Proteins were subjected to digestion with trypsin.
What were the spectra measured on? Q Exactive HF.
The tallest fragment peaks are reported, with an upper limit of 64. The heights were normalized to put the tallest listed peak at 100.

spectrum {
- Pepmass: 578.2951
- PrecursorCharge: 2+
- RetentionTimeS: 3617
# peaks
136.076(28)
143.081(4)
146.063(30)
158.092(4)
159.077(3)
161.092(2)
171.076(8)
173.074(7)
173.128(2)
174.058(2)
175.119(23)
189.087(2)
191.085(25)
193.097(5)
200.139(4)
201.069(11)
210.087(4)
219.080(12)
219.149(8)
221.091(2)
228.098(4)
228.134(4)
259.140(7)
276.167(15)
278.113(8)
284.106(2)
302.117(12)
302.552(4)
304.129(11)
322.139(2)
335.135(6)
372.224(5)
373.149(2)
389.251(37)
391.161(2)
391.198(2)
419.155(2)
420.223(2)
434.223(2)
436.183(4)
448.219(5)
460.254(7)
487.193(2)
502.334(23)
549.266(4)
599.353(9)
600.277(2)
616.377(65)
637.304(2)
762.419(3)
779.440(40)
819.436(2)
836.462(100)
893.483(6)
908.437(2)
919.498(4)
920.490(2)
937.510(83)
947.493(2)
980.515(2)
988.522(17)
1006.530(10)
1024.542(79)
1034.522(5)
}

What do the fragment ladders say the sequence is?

The neutral mass calculated from the precursor m/z 578.2951 and charge 2+ is 1154.576 Da.

Reading from the C-terminal end, the y series starts at water plus a proton (19.018):
y1 175.119: +156.101 = R
y2 276.167: +101.048 = T
y3 389.251: +113.084 = L/I
y4 502.334: +113.083 = L/I
y5 616.377: +114.043 = N
y6 779.440: +163.063 = Y
y7 836.462: +57.022 = G
y8 937.510: +101.048 = T
y9 1024.542: +87.032 = S
Delta (MH+ - last y): 131.04 = M

Peptide matched to the spectrum: MSTGYNILTR, computed mass 1154.575 Da. The ladders do not distinguish L from I.

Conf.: almost certain
Peaks accounted for: 175.119 = y1 | 276.167 = y2 | 389.251 = y3 | 502.334 = y4 | 616.377 = y5 | 779.440 = y6 | 836.462 = y7 | 937.510 = y8 | 1024.542 = y9 | 219.080 = b2 | 158.092 = y1-NH3 | 259.140 = y2-NH3 | 372.224 = y3-NH3 | 599.353 = y5-NH3 | 762.419 = y6-NH3 | 819.436 = y7-NH3 | 919.498 = y8-H2O | 920.490 = y8-NH3 | 460.254 = y8-H2O++ | 1006.530 = y9-H2O | 201.069 = b2-H2O | 302.117 = b3-H2O | 191.085 = a2 | 159.077 = int TG | 161.092 = int ST-CO | 171.076 = int ST-H2O | 189.087 = int ST | 193.097 = int GY-CO | 200.139 = int NI-CO | 221.091 = int GY | 228.134 = int NI | 278.113 = int YN | 304.129 = int TGY-H2O | 322.139 = int TGY | 335.135 = int GYN | 391.198 = int YNI | 436.183 = int TGYN | 448.219 = int GYNI | 136.076 = imm. Y